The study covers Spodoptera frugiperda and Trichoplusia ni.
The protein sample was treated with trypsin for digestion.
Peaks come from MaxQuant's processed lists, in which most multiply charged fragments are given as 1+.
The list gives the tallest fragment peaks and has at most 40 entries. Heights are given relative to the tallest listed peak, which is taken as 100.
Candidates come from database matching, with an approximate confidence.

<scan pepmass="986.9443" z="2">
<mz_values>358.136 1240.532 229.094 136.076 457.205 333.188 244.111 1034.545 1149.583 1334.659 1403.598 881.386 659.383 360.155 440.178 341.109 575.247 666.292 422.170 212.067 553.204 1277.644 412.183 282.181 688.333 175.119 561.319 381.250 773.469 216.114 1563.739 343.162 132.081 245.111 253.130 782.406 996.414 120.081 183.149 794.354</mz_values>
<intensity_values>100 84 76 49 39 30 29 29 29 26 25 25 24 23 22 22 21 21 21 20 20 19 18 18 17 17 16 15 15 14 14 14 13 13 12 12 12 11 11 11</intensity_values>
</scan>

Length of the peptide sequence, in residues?
Number of residues: 17.

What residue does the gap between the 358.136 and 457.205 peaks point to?
The residue mass of valine (V) is 99.068, which matches the gap of 99.069.

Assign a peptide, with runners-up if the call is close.
1. NNEVLYPFDSGALMC[+57.0215]DK (0.99)

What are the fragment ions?
358.14 -> b3, 1240.53 -> y11, 229.09 -> b2, 136.08 -> Y immonium, 457.21 -> b4, 1403.60 -> y12, 881.39 -> y8, 360.16 -> PFD internal, 440.18 -> b4-NH3, 341.11 -> b3-NH3, 575.25 -> PFDSGA internal, 666.29 -> y5, 422.17 -> y3, 212.07 -> b2-NH3, 343.16 -> NEV internal, 245.11 -> y2-NH3, 996.41 -> y9, 120.08 -> F immonium, 794.35 -> y7

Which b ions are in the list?
b2, b3 and b4.